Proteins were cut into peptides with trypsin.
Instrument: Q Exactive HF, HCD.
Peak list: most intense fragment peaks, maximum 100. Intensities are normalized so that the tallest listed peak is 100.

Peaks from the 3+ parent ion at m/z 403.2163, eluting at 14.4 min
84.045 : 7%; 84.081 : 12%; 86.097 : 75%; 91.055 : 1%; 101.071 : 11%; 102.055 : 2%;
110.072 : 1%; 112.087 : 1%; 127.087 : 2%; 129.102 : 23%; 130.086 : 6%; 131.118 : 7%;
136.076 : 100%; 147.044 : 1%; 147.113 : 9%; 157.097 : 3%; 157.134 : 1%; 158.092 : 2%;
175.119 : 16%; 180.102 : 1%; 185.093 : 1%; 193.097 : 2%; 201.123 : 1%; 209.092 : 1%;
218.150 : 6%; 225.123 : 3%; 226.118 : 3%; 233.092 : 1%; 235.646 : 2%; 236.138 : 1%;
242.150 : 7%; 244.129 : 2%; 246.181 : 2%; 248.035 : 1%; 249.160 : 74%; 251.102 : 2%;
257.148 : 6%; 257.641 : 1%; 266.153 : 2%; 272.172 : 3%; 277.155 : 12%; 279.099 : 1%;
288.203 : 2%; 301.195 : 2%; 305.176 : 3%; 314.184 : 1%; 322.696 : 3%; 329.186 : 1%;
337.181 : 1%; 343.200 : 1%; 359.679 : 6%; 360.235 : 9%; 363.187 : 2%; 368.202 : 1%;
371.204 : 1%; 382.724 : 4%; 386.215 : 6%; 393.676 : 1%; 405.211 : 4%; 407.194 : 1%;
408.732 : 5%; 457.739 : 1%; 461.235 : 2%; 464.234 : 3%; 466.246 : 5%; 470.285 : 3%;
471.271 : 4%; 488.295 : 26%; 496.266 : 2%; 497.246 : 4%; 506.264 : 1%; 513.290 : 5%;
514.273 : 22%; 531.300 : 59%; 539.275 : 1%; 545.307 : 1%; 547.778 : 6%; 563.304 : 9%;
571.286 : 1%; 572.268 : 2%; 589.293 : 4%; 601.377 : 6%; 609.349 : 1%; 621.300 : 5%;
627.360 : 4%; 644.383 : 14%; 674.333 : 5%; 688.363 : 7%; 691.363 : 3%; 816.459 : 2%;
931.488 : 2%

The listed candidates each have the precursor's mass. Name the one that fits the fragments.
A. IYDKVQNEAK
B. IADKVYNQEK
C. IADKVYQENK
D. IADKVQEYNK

Option A: IYDKVQNEAK.

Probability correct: 99%
Fragment matches: E-H2O immonium = 84.045 | K-NH3 immonium = 84.081 | L/I immonium = 86.097 | Q immonium = 101.071 | E immonium = 102.055 | y_1-H2O+ = 129.102 | y_1-NH3+ = 130.086 | Y immonium = 136.076 | y_1+ = 147.113 | y_2-NH3+ = 201.123 | y_2+ = 218.150 | int. DK = 244.129 | a_2+ = 249.160 | int. YD-CO = 251.102 | b_2+ = 277.155 | int. YD = 279.099 | int. DKV = 343.200 | int. YDK = 407.194 | y_7++ = 408.732 | y_4+ = 461.235 | y_8++ = 466.246 | int. YDKV = 506.264 | y_9++ = 547.778 | y_5-H2O+ = 571.286 | y_5-NH3+ = 572.268 | y_5+ = 589.293 | y_6+ = 688.363 | y_7+ = 816.459 | y_8+ = 931.488